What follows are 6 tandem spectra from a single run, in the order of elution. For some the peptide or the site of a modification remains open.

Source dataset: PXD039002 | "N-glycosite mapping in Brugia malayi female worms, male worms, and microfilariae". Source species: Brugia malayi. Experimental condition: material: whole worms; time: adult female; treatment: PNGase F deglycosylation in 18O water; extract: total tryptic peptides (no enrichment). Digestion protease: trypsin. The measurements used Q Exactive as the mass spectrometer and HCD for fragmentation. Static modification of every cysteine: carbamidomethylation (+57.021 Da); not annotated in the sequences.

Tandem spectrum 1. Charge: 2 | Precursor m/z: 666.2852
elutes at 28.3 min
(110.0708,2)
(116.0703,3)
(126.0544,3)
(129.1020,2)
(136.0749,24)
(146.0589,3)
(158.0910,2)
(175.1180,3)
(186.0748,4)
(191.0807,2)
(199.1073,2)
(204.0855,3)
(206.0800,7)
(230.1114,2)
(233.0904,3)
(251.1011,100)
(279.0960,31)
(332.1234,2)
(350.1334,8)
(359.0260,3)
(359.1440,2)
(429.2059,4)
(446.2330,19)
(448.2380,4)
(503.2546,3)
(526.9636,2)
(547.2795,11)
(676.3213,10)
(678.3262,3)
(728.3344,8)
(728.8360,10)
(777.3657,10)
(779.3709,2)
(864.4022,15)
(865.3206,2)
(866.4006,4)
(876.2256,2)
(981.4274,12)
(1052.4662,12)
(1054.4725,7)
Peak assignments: no assignments
Candidates, best first: unidentified

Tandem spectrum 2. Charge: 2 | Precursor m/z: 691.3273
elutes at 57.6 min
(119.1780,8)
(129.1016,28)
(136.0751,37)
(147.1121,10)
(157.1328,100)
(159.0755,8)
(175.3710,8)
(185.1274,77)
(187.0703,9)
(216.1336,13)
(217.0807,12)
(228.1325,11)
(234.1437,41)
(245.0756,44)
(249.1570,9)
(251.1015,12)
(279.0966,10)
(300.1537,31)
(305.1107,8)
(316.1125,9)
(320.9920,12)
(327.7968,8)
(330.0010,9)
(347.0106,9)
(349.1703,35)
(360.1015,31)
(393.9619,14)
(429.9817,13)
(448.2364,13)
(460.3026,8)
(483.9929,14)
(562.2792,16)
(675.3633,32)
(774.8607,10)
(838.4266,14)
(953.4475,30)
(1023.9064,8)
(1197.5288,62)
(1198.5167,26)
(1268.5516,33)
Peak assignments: no assignments
Candidates, best first: no peptide assigned

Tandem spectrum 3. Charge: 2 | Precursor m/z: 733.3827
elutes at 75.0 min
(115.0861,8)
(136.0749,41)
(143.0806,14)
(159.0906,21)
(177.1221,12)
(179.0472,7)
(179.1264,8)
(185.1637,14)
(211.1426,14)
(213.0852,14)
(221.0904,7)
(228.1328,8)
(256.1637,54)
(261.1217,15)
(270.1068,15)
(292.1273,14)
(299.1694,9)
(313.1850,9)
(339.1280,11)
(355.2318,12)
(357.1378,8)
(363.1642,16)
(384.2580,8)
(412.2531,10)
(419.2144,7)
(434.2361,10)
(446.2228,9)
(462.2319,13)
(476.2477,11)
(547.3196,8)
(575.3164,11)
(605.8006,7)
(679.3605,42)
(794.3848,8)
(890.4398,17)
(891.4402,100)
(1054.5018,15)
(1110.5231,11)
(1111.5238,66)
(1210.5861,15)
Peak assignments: no assignments
Candidates, best first: no confident match

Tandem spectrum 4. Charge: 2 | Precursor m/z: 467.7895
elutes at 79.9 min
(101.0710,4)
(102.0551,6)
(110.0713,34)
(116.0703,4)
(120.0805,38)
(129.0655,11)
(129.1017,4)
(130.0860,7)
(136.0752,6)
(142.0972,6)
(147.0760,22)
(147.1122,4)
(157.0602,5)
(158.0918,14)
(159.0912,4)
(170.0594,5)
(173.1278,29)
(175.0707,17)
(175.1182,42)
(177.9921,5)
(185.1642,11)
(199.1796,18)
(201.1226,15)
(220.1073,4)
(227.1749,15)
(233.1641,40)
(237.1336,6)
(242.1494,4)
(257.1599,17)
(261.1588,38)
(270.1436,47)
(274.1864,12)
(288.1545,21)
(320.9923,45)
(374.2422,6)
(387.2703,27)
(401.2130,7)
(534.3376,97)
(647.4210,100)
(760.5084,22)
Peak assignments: 120.0805 immonium F | 147.0760 a2 | 157.0602 b2-H2O | 158.0918 y1-NH3 | 173.1278 internal-SI-CO | 175.0707 b2 | 175.1182 y1 | 199.1796 internal-IL-CO | 201.1226 internal-SI | 227.1749 internal-IL | 233.1641 internal-LF-CO | 257.1599 y2-NH3 | 261.1588 internal-LF | 270.1436 b3-H2O | 274.1864 y2 | 288.1545 b3 | 374.2422 internal-ILF | 387.2703 y3 | 534.3376 y4 | 647.4210 y5 | 760.5084 y6
Candidates, best first: {"SSILFIVR": "98%"}
Molecular formula: C44H75N11O11; Cleavages seen: 6 of 7; Protein: BMA-CNX-1, isoform a (bma-cnx-1, A0A0H5SQ26); Protein's organism: Brugia malayi

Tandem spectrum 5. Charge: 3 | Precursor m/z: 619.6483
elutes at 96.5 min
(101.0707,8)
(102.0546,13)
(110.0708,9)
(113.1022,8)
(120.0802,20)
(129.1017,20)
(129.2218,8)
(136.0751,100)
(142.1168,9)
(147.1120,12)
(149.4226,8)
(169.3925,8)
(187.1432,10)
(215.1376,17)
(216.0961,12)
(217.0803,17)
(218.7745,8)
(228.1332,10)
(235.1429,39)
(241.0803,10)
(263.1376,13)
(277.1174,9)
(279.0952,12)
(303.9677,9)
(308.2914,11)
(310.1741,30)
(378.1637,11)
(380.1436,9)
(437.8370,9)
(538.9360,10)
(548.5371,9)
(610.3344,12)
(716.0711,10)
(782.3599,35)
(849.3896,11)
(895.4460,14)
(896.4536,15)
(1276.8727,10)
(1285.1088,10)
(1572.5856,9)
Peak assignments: 101.0707 immonium Q | 102.0546 immonium E | 129.1017 y1-H2O | 136.0751 immonium Y | 147.1120 y1 | 187.1432 internal-TI-CO | 215.1376 internal-TI | 216.0961 internal-NT | 217.0803 internal-DT | 228.1332 internal-LN | 235.1429 a2 | 263.1376 b2 | 279.0952 internal-YD | 310.1741 y2 | 378.1637 b3 | 380.1436 internal-YDT | 782.3599 y6 | 849.3896 b7 | 895.4460 y7 | 896.4536 y7 isotope
Candidates, best first: {"VYDTIQELLNTQEYK": "95%"}
Molecular formula: C83H129N19O29; Cleavages seen: 7 of 14

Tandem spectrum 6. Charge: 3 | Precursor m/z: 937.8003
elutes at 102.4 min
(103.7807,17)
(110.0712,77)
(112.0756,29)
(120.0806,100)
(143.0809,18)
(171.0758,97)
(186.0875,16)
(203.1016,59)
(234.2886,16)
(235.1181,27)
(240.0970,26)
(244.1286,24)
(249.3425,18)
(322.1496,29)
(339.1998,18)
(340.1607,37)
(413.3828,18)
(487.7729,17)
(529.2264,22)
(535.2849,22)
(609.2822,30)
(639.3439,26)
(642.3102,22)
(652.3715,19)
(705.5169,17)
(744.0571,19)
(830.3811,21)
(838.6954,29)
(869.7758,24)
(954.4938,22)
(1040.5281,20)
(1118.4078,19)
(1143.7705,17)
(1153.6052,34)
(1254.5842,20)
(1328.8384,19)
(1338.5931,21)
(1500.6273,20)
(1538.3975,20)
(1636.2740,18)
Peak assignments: no assignments
Candidates, best first: no peptide assigned